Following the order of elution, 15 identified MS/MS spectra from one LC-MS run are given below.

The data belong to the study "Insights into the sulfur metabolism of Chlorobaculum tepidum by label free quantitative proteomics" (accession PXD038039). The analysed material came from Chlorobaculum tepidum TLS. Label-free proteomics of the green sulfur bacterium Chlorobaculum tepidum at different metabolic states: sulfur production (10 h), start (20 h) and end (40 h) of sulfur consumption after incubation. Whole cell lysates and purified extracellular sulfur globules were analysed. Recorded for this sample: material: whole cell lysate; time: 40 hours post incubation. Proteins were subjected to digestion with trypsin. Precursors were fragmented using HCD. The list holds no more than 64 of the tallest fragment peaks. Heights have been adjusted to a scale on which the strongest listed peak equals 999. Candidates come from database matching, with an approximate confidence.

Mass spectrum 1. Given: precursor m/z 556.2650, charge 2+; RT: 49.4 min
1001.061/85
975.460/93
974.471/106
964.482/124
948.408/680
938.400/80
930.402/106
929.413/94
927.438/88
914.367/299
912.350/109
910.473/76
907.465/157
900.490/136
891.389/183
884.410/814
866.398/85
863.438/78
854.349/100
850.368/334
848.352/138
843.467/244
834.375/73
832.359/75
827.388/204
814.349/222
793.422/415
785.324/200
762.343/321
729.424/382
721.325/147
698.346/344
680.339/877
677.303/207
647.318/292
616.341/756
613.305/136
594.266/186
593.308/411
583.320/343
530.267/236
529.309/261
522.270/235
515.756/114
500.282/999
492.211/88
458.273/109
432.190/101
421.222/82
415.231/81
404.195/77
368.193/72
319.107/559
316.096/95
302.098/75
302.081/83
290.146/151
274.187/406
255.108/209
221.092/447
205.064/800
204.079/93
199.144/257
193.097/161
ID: M[Oxidation]GNLSATM[Oxidation]VR [very high]
Molecular formula: C43H78N14O16S2; Monoisotopic mass: 1110.5162 Da; Bond coverage: 8 of 9; Protein match: Phosphate-specific transport system accessory protein PhoU (phoU, Q8KDZ4); Residues: 121-130
What each peak is:
- b2+, 205.064
- b3-CH4SO+, 255.108
- y2+, 274.187
- b3-NH3+, 302.081
- b3+, 319.107
- b4-CH4SO+, 368.193
- y3-NH3+, 404.195
- y3+, 421.222
- b4+, 432.190
- y4-CH4SO+, 458.273
- y4+, 522.270
- y5-CH4SO+, 529.309
- y5+, 593.308
- y6-CH4SO+, 616.341
- y6+, 680.339
- y7-CH4SO+, 729.424
- y7+, 793.422
- y8-CH4SO+, 843.467
- y9-CH4SO+, 900.490
- y8+, 907.465
- y9+, 964.482
Apparently also in the isolation window: YGEDM[Oxidation]PEVR/2 at m/z 556.24, with b2+ 221.092, y4+ 500.282, y5+ 647.318, y6+ 762.343, y7+ 891.389, y8+ 948.408

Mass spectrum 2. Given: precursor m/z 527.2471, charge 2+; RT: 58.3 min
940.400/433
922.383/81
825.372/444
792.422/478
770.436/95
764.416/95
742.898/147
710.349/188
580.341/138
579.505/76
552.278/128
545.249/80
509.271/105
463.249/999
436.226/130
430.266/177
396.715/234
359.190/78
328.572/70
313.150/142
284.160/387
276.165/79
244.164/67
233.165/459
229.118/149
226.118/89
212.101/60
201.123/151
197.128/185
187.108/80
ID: LDDGTFETR [very high]
Molecular formula: C44H68N12O18; Monoisotopic mass: 1052.4775 Da; Bond coverage: 5 of 8; Protein match: Ferredoxin--NADP reductase (CT1512, Q8KCB2); Residues: 103-111
What each peak is:
- a2+, 201.123
- b2+, 229.118
- y2+, 276.165
- y4+, 552.278
- y6+, 710.349
- y7+, 825.372
- y8-H2O+, 922.383
- y8+, 940.400

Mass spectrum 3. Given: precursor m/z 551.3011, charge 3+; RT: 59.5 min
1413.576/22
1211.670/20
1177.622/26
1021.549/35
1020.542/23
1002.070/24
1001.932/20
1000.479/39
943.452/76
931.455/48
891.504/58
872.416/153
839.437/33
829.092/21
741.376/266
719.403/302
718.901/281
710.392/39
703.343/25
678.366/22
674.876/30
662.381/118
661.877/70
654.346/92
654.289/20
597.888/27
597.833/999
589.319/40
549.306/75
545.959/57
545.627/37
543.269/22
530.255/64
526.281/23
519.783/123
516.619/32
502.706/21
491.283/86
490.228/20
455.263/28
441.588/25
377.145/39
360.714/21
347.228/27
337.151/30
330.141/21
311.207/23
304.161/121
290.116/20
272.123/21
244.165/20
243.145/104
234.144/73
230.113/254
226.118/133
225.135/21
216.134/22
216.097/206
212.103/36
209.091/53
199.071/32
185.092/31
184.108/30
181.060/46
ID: SQNKPGAIGLRPEER [high]
Molecular formula: C69H118N24O23; Monoisotopic mass: 1650.8802 Da; Bond coverage: 6 of 14; Protein match: AP (Apurinic or apyrimidinic) endonuclease, xth family (xth, Q8KAM0); Residues: 159-173
What each peak is:
- b2-NH3+, 199.071
- b2+, 216.097
- PGA internal, 226.118
- NK internal, 243.145
- y2+, 304.161
- b3+, 330.141
- y12+++, 441.588
- y4+, 530.255
- precursor-NH3+++, 545.627
- precursor-NH3+++ iso1, 545.959
- y10++, 549.306
- y11-NH3++, 589.319
- y11++, 597.833
- y12++, 661.877
- b13++, 674.876
- y13-NH3++, 710.392
- y13++, 718.901
- y13++ iso1, 719.403
- y7-NH3+, 839.437
- y11-NH3+, 1177.622

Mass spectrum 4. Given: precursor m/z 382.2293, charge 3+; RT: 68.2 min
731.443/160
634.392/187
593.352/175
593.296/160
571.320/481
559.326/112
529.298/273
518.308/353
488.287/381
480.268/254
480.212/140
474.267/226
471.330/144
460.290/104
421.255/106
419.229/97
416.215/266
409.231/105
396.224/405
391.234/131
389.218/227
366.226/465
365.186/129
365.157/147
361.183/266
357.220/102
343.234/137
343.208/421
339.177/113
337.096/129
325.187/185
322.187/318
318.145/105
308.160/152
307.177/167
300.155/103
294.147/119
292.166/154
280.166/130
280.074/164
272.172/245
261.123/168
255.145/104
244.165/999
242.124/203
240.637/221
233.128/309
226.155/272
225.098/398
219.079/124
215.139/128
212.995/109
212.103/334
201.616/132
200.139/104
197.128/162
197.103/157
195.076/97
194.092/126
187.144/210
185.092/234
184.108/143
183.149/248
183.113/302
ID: QTLAPYKVPK [very high]
Molecular formula: C54H89N13O14; Monoisotopic mass: 1143.6652 Da; Bond coverage: 5 of 9; Protein match: Long-chain-fatty-acid--CoA ligase (fadD, Q8KGC2); Residues: 523-532
What each peak is:
- b2-H2O+, 212.103
- y2-H2O+, 226.155
- y2+, 244.165
- b3-H2O+, 325.187
- y3+, 343.234
- y6++, 366.226
- PYK internal, 389.218
- YKV internal, 391.234
- b4-H2O+, 396.224
- y4+, 471.330
- PYKV internal, 488.287
- y5+, 634.392
- y6+, 731.443

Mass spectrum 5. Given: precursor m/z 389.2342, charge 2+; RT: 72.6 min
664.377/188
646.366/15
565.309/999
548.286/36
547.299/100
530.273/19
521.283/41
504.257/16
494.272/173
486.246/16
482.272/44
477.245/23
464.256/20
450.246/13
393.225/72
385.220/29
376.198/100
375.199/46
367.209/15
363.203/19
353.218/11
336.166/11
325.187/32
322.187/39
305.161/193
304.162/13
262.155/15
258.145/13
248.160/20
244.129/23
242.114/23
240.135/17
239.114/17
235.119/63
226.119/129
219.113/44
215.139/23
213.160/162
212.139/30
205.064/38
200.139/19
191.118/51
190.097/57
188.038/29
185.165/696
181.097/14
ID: LVATAFR [very high]
Molecular formula: C36H60N10O9; Monoisotopic mass: 776.4545 Da; Bond coverage: 5 of 6; Protein match: Spermatogenesis-associated protein 20-like TRX domain-containing protein (CT1279, Q8KCX8); Residues: 641-647
What each peak is:
- a2+, 185.165
- AF-CO internal, 191.118
- b2+, 213.160
- AF internal, 219.113
- ATA-H2O internal, 226.119
- ATA internal, 244.129
- y2-NH3+, 305.161
- y2+, 322.187
- y3-NH3+, 376.198
- y3+, 393.225
- y4-NH3+, 477.245
- y4+, 494.272
- y5-H2O+, 547.299
- y5-NH3+, 548.286
- y5+, 565.309
- y6-H2O+, 646.366
- y6+, 664.377

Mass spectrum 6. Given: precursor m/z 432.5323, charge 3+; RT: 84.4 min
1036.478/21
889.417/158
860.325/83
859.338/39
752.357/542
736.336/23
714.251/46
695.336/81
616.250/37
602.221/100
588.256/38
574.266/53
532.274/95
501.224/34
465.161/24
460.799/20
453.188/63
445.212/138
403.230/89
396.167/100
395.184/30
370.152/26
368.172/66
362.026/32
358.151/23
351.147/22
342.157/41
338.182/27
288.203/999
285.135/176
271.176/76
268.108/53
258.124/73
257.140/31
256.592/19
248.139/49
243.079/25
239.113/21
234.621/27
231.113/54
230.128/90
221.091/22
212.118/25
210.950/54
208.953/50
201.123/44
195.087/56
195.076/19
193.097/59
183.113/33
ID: MQFHGYEDLR [very high]
Molecular formula: C57H82N16O17S; Monoisotopic mass: 1294.5765 Da; Bond coverage: 7 of 9; Protein match: Glutamyl-tRNA(Gln) amidotransferase subunit A (gatA, Q8KFQ4); Residues: 1-10
What each peak is:
- GY-CO internal, 193.097
- HG internal, 195.087
- GY internal, 221.091
- b2-NH3+, 243.079
- FH-CO internal, 257.140
- y4-NH3++, 258.124
- y2-NH3+, 271.176
- FH internal, 285.135
- y2+, 288.203
- FHG internal, 342.157
- HGY internal, 358.151
- y6-NH3++, 368.172
- y3+, 403.230
- y7++, 445.212
- GYED internal, 465.161
- y4+, 532.274
- y9-NH3++, 574.266
- y5+, 695.336
- y6+, 752.357
- y7+, 889.417
- y8+, 1036.478

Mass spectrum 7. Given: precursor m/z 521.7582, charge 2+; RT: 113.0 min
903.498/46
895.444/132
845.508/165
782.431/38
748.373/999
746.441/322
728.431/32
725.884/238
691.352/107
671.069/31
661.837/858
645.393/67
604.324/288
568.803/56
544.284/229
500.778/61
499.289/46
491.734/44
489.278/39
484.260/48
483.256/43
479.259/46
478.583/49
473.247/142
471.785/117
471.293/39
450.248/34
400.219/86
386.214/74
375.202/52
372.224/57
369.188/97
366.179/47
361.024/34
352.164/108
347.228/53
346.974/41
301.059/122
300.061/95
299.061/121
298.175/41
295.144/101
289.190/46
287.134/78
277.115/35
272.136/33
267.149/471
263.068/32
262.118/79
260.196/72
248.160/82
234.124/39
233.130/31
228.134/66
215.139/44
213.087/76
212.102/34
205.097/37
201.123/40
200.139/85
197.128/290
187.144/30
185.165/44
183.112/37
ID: FFGFASPNR [very high]
Molecular formula: C50H67N13O12; Monoisotopic mass: 1041.5032 Da; Bond coverage: 6 of 8; Protein match: DNA-directed DNA polymerase (CT2284, Q8KA84); Residues: 319-327
What each peak is:
- a2+, 267.149
- y2-NH3+, 272.136
- b2+, 295.144
- b3+, 352.164
- y7-NH3++, 366.179
- y3-NH3+, 369.188
- y3+, 386.214
- y4+, 473.247
- y5+, 544.284
- y6+, 691.352
- y7+, 748.373
- y8+, 895.444

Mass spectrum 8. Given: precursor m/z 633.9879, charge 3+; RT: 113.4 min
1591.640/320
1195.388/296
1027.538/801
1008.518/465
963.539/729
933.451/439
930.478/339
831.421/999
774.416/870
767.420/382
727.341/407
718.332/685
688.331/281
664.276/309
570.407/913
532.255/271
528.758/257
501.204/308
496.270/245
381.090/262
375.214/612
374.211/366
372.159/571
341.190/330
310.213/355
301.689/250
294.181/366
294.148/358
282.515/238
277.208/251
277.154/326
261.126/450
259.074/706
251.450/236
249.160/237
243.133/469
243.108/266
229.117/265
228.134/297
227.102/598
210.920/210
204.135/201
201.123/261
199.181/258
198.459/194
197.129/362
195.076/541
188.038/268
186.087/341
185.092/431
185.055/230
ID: QM[Oxidation]LEIGGQPVIWHTM[Oxidation]K [high]
Molecular formula: C84H134N22O24S2; Monoisotopic mass: 1898.9383 Da; Bond coverage: 7 of 15; Protein match: 2-C-methyl-D-erythritol 4-phosphate cytidylyltransferase (ispD, Q8KCU3); Residues: 25-40
What each peak is:
- IGG internal, 228.134
- GGQ internal, 243.108
- b2-NH3+, 259.074
- y2+, 294.148
- PVI internal, 310.213
- b3-NH3+, 372.159
- b4-NH3+, 501.204
- y4+, 532.255
- b6+, 688.331
- y5+, 718.332
- b7-H2O+, 727.341
- y6-CH4SO+, 767.420
- y6+, 831.421
- y7+, 930.478
- y8-CH4SO+, 963.539
- y8+, 1027.538

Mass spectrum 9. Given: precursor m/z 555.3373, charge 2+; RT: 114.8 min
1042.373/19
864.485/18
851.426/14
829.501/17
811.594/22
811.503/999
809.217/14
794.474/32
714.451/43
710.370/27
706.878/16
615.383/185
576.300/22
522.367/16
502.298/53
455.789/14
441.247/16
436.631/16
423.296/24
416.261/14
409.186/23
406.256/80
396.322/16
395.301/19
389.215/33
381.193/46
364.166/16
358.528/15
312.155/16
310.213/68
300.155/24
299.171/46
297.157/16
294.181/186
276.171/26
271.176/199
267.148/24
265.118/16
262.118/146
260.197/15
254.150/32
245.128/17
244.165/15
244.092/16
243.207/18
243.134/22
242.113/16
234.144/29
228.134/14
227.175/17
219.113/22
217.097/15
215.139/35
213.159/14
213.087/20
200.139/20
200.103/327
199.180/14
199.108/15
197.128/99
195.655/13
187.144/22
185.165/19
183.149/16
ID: AGAVPVLIVDR [very high]
Molecular formula: C50H88N14O14; Monoisotopic mass: 1108.6604 Da; Bond coverage: 6 of 10; Protein match: Probable molybdenum cofactor guanylyltransferase (mobBA, Q8KCT0); Residues: 67-77
What each peak is:
- VL-CO internal, 185.165
- VP internal, 197.128
- LI-CO internal, 199.180
- b3+, 200.103
- VL internal, 213.159
- LI internal, 227.175
- GAV internal, 228.134
- a4+, 271.176
- b4+, 299.171
- PVL internal, 310.213
- y3+, 389.215
- y7++, 406.256
- PVLI internal, 423.296
- y8++, 455.789
- y4+, 502.298
- PVLIV internal, 522.367
- y5+, 615.383
- y6+, 714.451
- y7-NH3+, 794.474
- y7+, 811.503

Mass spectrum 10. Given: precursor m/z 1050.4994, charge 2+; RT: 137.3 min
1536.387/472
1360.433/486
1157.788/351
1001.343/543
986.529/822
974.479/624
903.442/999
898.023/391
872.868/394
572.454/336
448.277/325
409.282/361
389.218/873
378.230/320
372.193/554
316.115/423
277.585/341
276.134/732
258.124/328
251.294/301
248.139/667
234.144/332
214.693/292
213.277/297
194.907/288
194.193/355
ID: QFLLMDTGGYAPENDTLSK [high]
Molecular formula: C92H142N22O32S; Monoisotopic mass: 2098.9881 Da; Bond coverage: 6 of 18; Protein match: GTPase Der (der, Q8KBK3); Residues: 51-69
What each peak is:
- y2+, 234.144
- a2+, 248.139
- b2-H2O+, 258.124
- b2+, 276.134
- b3-NH3+, 372.193
- b3+, 389.218
- y4+, 448.277
- y8+, 903.442
- y9+, 974.479

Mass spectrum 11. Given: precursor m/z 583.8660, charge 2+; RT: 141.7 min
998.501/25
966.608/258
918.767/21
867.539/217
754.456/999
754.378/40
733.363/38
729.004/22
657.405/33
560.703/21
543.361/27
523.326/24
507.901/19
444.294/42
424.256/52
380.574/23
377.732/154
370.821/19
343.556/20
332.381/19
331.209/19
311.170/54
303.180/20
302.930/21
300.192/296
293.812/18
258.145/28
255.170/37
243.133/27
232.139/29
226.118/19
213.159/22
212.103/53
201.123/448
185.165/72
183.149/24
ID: SIVLPNVLVGR [very high]
Molecular formula: C53H95N15O14; Monoisotopic mass: 1165.7183 Da; Bond coverage: 8 of 10; Protein match: arsenite-transporting ATPase (CT1939, Q8KB52); Residues: 356-366
What each peak is:
- IV-CO internal, 185.165
- b2+, 201.123
- PN internal, 212.103
- IV internal, 213.159
- y2+, 232.139
- b3+, 300.192
- PNV internal, 311.170
- y3+, 331.209
- y7++, 377.732
- VLPN internal, 424.256
- y4+, 444.294
- PNVLV internal, 523.326
- y5+, 543.361
- y6+, 657.405
- y7+, 754.456
- y8+, 867.539
- y9+, 966.608

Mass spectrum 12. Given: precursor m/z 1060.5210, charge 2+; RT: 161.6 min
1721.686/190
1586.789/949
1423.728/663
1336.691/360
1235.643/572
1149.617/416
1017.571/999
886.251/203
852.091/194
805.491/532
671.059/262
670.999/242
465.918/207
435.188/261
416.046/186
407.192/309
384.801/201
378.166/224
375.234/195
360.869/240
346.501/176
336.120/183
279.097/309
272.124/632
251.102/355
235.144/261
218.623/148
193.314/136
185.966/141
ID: GVDYVYSTSMPDFALVTVR [very high]
Molecular formula: C96H146N22O30S; Monoisotopic mass: 2119.0296 Da; Bond coverage: 9 of 18; Protein match: AcrB/AcrD/AcrF family protein (CT2047, Q8KAV4); Residues: 81-99
What each peak is:
- YS internal, 251.102
- b3+, 272.124
- DY internal, 279.097
- y3+, 375.234
- VDY internal, 378.166
- a4+, 407.192
- b4+, 435.188
- y7+, 805.491
- y9+, 1017.571
- y11+, 1235.643
- y12+, 1336.691
- y13+, 1423.728
- y14+, 1586.789

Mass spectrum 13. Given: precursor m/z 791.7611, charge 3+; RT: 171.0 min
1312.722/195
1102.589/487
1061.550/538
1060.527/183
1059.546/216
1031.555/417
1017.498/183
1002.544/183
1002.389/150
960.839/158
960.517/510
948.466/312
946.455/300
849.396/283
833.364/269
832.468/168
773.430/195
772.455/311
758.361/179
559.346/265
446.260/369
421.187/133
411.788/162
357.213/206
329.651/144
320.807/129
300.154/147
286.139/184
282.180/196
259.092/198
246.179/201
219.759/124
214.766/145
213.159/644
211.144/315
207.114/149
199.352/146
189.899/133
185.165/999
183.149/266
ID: IVFDEKTDLPLAAGMNVIAEVK [high]
Molecular formula: C107H177N25O33S; Monoisotopic mass: 2372.2661 Da; Bond coverage: 10 of 21; Protein match: Multidrug resistance protein A (emrA, Q8KG63); Residues: 307-328
What each peak is:
- LP-CO internal, 183.149
- a2+, 185.165
- LP internal, 211.144
- b2+, 213.159
- y2+, 246.179
- PLA internal, 282.180
- AEV internal, 300.154
- y3-H2O+, 357.213
- y4+, 446.260
- y5+, 559.346
- y7+, 772.455
- b8+, 948.466
- y9+, 960.517
- y10+, 1031.555
- b9+, 1061.550
- y11+, 1102.589
- y13+, 1312.722

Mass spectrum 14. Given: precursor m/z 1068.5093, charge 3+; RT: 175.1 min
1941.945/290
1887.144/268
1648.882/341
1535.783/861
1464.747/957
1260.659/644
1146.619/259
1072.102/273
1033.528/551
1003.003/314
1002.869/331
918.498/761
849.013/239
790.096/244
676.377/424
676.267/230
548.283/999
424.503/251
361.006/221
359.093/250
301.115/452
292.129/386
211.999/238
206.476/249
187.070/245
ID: ADNPATEYQSWEYLAGFNIDLEKPFER [high]
Molecular formula: C146H207N35O47; Monoisotopic mass: 3202.4884 Da; Bond coverage: 11 of 26; Protein match: CRISPR-associated protein, CT1973 family (CT1973, Q8KB25); Residues: 36-62
What each peak is:
- b2+, 187.070
- YQ internal, 292.129
- b3+, 301.115
- y4+, 548.283
- y5+, 676.377
- y7+, 918.498
- y8+, 1033.528
- y9+, 1146.619
- y10+, 1260.659
- y12+, 1464.747
- y13+, 1535.783
- y14+, 1648.882

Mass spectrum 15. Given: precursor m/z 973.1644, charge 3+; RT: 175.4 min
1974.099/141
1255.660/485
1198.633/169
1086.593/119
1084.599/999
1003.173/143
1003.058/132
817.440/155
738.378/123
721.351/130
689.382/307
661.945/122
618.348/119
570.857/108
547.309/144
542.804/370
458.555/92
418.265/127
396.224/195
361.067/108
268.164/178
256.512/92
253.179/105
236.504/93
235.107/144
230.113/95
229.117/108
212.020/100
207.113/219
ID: SFGSTQIDSIVEEGLVGNPGLQAAEASLK [high]
Molecular formula: C126H205N33O46; Monoisotopic mass: 2916.4716 Da; Bond coverage: 10 of 28; Protein match: ABC-type export system, outer membrane channel protein (CT0554, Q8KEX8); Residues: 82-110
What each peak is:
- a2+, 207.113
- ID internal, 229.117
- TQ internal, 230.113
- b2+, 235.107
- PGL internal, 268.164
- PGLQ internal, 396.224
- y4+, 418.265
- y11++, 542.804
- y5+, 547.309
- y6+, 618.348
- y7+, 689.382
- b7+, 721.351
- y8+, 817.440
- y11+, 1084.599
- y12+, 1198.633
- y13+, 1255.660